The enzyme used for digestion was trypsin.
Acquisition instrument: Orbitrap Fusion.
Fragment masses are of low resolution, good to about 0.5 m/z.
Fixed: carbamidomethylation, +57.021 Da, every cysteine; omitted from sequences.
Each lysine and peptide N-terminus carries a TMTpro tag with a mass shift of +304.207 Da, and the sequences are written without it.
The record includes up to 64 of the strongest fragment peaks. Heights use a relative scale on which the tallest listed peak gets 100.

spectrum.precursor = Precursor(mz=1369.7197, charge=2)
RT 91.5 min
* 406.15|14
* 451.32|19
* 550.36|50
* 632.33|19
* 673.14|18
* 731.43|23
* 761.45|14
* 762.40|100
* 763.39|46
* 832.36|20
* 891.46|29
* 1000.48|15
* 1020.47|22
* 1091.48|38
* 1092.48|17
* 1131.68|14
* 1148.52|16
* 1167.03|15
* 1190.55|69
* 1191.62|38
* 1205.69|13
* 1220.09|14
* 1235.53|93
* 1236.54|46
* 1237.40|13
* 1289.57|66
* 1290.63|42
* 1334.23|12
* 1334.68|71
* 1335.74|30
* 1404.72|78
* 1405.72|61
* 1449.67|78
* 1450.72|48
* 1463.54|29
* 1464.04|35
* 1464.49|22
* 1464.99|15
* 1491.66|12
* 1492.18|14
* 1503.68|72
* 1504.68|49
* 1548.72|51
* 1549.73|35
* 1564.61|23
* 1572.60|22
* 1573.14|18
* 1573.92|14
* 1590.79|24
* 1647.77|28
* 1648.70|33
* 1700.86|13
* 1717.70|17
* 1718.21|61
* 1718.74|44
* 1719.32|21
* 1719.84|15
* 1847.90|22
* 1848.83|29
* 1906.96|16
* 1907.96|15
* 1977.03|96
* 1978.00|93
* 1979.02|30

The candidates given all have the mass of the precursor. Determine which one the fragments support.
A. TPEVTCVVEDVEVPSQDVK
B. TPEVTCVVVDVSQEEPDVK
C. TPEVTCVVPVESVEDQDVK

Candidate B.

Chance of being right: 0.99
Interpreted peaks: [(762.40, "y4"), (1977.03, "b15"), (1978.00, "b15 isotope"), (1235.53, "y8"), (1449.67, "y10"), (1404.72, "b10"), (1503.68, "b11"), (1334.68, "y9"), (1190.55, "b8"), (1289.57, "b9"), (1405.72, "b10 isotope"), (1548.72, "y11"), (550.36, "y2"), (1504.68, "b11 isotope"), (1450.72, "y10 isotope"), (1236.54, "y8 isotope"), (763.39, "y4 isotope"), (1718.74, "b13"), (1290.63, "b9 isotope"), (1191.62, "b8 isotope"), (1091.48, "b7"), (1549.73, "y11 isotope"), (1648.70, "y12 isotope"), (1335.74, "y9 isotope"), (1848.83, "b14 isotope"), (891.46, "y5"), (1647.77, "y12"), (1590.79, "b12"), (731.43, "b4"), (1020.47, "y6"), (1847.90, "b14"), (832.36, "b5"), (451.32, "y1"), (632.33, "b3"), (1092.48, "b7 isotope"), (1906.96, "y14"), (1148.52, "y7"), (1167.03, "y18(2+)"), (1907.96, "y14 isotope"), (406.15, "b1"), (1700.86, "b13-H2O")]